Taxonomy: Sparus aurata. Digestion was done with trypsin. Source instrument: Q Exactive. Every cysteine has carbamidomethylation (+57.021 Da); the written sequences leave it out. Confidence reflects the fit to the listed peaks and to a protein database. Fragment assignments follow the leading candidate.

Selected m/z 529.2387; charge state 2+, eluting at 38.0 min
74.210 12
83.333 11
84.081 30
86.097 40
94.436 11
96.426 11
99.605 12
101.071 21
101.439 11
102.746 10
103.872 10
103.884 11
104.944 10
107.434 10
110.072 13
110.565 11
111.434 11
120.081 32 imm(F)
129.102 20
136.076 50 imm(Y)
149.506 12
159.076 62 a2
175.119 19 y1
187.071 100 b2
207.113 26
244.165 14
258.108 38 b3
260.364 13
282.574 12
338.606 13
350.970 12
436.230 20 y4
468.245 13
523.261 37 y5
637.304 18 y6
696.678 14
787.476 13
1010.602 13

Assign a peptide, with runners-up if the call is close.
DAAYNSFGGR
Confidence: confident, 99%

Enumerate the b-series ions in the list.
b2 and b3.